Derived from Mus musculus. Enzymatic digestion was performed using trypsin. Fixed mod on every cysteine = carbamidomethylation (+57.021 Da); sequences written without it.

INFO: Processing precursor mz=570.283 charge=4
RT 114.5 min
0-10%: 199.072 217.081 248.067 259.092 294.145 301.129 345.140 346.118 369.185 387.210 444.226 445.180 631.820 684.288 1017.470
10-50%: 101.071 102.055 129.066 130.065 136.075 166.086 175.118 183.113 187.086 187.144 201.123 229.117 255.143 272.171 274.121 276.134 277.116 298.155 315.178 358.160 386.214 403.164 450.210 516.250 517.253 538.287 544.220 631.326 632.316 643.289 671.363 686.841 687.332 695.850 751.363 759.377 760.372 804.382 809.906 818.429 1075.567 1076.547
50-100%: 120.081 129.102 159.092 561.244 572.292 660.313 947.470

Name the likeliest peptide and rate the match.
1. KSCGQVVEEWKEFVWNPR | 99%

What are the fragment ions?
572.29: y4, 660.31: b6, 159.09: imm W, 947.47: y7, 561.24: b5, 120.08: imm F, 272.17: y2, 386.21: y3, 818.43: y6, 760.37: y11++, 671.36: y5, 277.12: int. EF, 1075.57: y8, 544.22: b5-NH3, 101.07: imm Q, 631.33: y9++, 102.06: imm E, 751.36: y11-H2O++, 255.14: y2-NH3, 686.84: y10-H2O++, 759.38: b7, 175.12: y1, 315.18: int. WK, 804.38: b13++, 809.91: y12++, 358.16: int. VEE, 632.32: a6, 201.12: int. VE-CO, 229.12: int. VE, 643.29: b6-NH3, 538.29: y8++, 695.85: y10++, 687.33: y10-NH3++, 346.12: int. CGQ, 301.13: int. WN, 259.09: int. EE, 369.19: y3-NH3, 444.23: int. EWK, 1017.47: b9, 248.07: int. SC

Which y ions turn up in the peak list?
y1, y2, y3, y4, y5, y6, y7, y8, y9, y10, y11 and y12.